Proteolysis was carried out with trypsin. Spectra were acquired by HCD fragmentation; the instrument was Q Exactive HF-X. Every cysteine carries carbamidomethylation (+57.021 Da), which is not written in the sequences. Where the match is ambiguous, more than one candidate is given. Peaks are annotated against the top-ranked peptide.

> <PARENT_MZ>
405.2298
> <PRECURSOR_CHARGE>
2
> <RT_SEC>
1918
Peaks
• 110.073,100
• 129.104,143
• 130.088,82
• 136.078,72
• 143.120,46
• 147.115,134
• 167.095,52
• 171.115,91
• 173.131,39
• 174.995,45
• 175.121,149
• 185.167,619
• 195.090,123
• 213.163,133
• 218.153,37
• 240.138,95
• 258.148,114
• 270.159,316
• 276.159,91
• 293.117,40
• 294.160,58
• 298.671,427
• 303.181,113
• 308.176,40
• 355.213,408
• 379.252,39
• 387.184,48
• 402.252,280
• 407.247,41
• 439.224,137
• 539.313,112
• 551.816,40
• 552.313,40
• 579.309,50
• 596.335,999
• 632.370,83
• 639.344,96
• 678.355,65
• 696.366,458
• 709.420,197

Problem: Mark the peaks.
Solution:
- y6, 696.366
- y1-H2O, 129.104
- y3, 439.224
- y1, 147.115
- b3, 258.148
- y5, 639.344
- b3-H2O, 240.138
- y2, 276.159
- b2, 171.115
- y1-NH3, 130.088
- imm(Y), 136.078
- y6-H2O, 678.355
- a2, 143.120
- y4, 552.313

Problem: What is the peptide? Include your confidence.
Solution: IGSIYEK - 99%